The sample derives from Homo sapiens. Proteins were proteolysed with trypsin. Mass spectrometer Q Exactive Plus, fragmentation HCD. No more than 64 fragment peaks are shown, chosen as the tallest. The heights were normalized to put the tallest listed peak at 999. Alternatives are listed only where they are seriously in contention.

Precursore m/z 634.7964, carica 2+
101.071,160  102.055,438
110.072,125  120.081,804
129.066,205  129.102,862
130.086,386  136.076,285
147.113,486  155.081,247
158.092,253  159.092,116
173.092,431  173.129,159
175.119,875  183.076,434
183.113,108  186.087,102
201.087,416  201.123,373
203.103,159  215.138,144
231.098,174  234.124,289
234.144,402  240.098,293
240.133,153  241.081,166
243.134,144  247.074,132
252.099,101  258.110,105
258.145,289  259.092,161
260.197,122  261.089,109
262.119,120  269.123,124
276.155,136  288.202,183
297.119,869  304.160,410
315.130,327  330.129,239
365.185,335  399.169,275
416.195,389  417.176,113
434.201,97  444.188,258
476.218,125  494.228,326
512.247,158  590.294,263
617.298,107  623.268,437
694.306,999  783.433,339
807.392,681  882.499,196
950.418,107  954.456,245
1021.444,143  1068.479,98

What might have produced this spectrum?
EANFLAEEMSK
Est. probability: 0.99

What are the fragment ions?
mz,ion
102.055,a1
120.081,imm. F
129.102,y1-H2O
130.086,y1-NH3
147.113,y1
158.092,int(AN-CO)
173.092,a2
183.076,b2-H2O
186.087,int(AN)
201.087,b2
231.098,int(EE-CO)
234.124,int(NF-CO)
234.144,y2
241.081,int(EE-H2O)
259.092,int(EE)
261.089,int(EM)
262.119,int(NF)
297.119,b3-H2O
315.130,b3
330.129,int(AEE)
365.185,y3
444.188,b4-H2O
476.218,y4-H2O
494.228,y4
623.268,y5
694.306,y6
807.392,y7
954.456,y8

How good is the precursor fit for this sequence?
Compared with the calculated m/z (634.7950), the error amounts to +2.2 ppm.